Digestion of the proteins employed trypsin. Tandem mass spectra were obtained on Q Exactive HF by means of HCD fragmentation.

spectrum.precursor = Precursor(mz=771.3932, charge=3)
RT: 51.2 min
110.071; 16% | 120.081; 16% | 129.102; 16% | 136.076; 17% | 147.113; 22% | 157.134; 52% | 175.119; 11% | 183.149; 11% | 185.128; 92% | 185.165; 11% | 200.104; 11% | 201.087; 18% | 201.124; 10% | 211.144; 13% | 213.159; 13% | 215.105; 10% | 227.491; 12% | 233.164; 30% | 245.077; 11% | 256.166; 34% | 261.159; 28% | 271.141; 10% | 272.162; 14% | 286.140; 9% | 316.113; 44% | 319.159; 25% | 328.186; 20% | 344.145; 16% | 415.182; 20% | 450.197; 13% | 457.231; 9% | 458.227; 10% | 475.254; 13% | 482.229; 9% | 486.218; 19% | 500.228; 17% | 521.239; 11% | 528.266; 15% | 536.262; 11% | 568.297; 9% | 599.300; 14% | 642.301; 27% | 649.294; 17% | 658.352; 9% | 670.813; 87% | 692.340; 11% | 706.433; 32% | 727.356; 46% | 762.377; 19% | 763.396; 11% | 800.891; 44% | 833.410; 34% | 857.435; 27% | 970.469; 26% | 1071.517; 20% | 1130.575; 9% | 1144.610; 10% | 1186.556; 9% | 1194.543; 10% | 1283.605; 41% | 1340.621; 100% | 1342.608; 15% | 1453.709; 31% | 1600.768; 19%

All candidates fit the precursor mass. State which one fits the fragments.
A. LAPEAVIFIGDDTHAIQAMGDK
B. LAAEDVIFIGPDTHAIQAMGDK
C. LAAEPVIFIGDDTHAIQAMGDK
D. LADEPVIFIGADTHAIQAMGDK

The answer is B.

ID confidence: almost certain
Identified fragments: 110.071 (immonium H), 120.081 (immonium F), 129.102 (y1-H2O), 147.113 (y1), 157.134 (a2), 185.128 (b2), 185.165 (int(VI-CO)), 200.104 (int(QA)), 201.087 (int(AE)), 213.159 (int(VI)), 233.164 (int(IF-CO)), 245.077 (int(ED)), 256.166 (b3), 261.159 (int(IF)), 316.113 (int(AED)), 319.159 (y3), 328.186 (int(DVI)), 344.145 (int(EDV)), 415.182 (int(AEDV)), 450.197 (y4), 475.254 (int(DVIF)), 482.229 (b5-H2O), 500.228 (b5), 521.239 (y5), 536.262 (y10++), 599.300 (b6), 642.301 (y12++), 649.294 (y6), 670.813 (y13++), 727.356 (y14++), 762.377 (y7), 800.891 (y15++), 833.410 (y8), 857.435 (y16++), 970.469 (y9), 1071.517 (y10), 1186.556 (y11), 1283.605 (y12), 1340.621 (y13), 1453.709 (y14), 1600.768 (y15)